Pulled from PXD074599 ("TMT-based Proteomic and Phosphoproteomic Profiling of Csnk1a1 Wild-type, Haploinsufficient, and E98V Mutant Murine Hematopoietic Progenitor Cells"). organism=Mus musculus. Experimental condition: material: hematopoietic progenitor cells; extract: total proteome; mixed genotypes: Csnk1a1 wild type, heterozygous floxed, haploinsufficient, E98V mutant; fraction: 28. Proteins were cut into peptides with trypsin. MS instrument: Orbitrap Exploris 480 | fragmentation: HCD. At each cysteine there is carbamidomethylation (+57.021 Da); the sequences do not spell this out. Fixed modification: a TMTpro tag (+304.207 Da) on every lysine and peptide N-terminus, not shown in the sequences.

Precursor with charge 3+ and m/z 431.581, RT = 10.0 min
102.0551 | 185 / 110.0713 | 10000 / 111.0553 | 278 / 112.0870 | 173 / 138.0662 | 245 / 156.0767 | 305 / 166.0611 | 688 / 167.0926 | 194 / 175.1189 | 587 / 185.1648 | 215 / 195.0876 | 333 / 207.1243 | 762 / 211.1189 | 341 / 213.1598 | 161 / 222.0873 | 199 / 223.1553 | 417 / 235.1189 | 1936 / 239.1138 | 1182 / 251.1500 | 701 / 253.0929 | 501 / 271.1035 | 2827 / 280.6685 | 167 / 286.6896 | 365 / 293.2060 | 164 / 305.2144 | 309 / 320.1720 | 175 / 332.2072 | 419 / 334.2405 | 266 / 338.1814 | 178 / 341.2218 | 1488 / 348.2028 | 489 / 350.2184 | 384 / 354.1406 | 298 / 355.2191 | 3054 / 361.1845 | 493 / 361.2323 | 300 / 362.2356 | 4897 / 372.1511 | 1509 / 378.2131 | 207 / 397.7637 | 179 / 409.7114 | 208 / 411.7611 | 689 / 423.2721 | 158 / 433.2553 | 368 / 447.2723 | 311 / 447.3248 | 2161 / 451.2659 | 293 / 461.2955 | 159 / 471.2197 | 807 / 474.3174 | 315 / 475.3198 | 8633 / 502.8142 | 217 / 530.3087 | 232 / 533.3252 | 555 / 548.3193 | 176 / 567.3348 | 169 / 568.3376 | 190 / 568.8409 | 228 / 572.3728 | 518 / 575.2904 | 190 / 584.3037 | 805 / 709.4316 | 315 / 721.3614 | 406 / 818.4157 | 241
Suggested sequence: GIPHLVTHD
Confidence: high
Alternative assignments: none found
PTMs: only the fixed ones; Calculated mass: 1291.7209 Da; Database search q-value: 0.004; Peptide ends: one end was not made by the enzyme; Stretches of unproven order: H8-D9
Annotation:
102.0551 | 185 [?] / 110.0713 | 10000 [immonium H] / 111.0553 | 278 [?] / 112.0870 | 173 [?] / 138.0662 | 245 [?] / 156.0767 | 305 [?] / 166.0611 | 688 [?] / 167.0926 | 194 [?] / 175.1189 | 587 [?] / 185.1648 | 215 [int LV-28] / 195.0876 | 333 [?] / 207.1243 | 762 [int PH-28] / 211.1189 | 341 [int TH-28] / 213.1598 | 161 [int LV] / 222.0873 | 199 [?] / 223.1553 | 417 [int HL-28] / 235.1189 | 1936 [int PH] / 239.1138 | 1182 [int TH] / 251.1500 | 701 [int HL] / 253.0929 | 501 [y2-18] / 271.1035 | 2827 [y2] / 280.6685 | 167 [?] / 286.6896 | 365 [?] / 293.2060 | 164 [?] / 305.2144 | 309 [whole tag] / 320.1720 | 175 [int VTH-18] / 332.2072 | 419 [?] / 334.2405 | 266 [a1] / 338.1814 | 178 [int VTH] / 341.2218 | 1488 [?] / 348.2028 | 489 [int IPH] / 350.2184 | 384 [int HLV] / 354.1406 | 298 [y3-18] / 355.2191 | 3054 [b4(2+)] / 361.1845 | 493 [y6(2+)] / 361.2323 | 300 [?] / 362.2356 | 4897 [b1] / 372.1511 | 1509 [y3] / 378.2131 | 207 [?] / 397.7637 | 179 [?] / 409.7114 | 208 [y7(2+)] / 411.7611 | 689 [b5(2+)] / 423.2721 | 158 [?] / 433.2553 | 368 [?] / 447.2723 | 311 [int PHLV] / 447.3248 | 2161 [a2] / 451.2659 | 293 [int HLVT] / 461.2955 | 159 [b6(2+)] / 471.2197 | 807 [y4] / 474.3174 | 315 [?] / 475.3198 | 8633 [b2] / 502.8142 | 217 [b7-18(2+)] / 530.3087 | 232 [?] / 533.3252 | 555 [?] / 548.3193 | 176 [int PHLVT] / 567.3348 | 169 [?] / 568.3376 | 190 [?] / 568.8409 | 228 [?] / 572.3728 | 518 [b3] / 575.2904 | 190 [?] / 584.3037 | 805 [y5] / 709.4316 | 315 [b4] / 721.3614 | 406 [y6] / 818.4157 | 241 [y7]